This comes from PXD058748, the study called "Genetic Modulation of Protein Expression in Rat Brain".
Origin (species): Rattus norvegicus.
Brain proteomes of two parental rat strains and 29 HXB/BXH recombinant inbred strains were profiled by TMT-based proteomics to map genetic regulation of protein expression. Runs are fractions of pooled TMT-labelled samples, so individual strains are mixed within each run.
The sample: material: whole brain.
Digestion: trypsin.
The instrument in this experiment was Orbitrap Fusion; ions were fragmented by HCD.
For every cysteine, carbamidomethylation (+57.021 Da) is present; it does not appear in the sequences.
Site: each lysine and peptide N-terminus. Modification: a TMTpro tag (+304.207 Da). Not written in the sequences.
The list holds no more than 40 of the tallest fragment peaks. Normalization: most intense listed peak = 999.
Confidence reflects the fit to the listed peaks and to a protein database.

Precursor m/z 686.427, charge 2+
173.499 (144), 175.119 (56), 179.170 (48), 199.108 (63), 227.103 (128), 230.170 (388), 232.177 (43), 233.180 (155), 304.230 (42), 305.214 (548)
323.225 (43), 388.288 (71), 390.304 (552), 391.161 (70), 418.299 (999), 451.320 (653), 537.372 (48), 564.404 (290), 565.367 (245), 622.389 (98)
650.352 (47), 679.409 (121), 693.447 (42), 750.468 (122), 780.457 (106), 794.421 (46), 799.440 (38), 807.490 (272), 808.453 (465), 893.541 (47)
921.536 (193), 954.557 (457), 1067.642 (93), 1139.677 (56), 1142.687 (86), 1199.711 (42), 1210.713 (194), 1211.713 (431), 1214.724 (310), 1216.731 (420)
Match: IFGGEIK
Confidence: almost certain, 99%
Alternative assignments: none close
Modifications: only the fixed ones
Backbone bonds with an ion: 6 of 6
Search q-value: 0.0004
Protein match: Protein disulfide-isomerase (P4hb, P04785)
Position in protein: 250-256
Taxon: Rattus norvegicus
Stretches of unproven order: none
What each peak is:
451.320 → y1
564.404 → y2
693.447 → y3
750.468 → y4
807.490 → y5
954.557 → y6
418.299 → b1
565.367 → b2
622.389 → b3
679.409 → b4
808.453 → b5
921.536 → b6
390.304 → a1
537.372 → a2
780.457 → a5
893.541 → a6
391.161 → internal-FGGE
305.214 → tag ion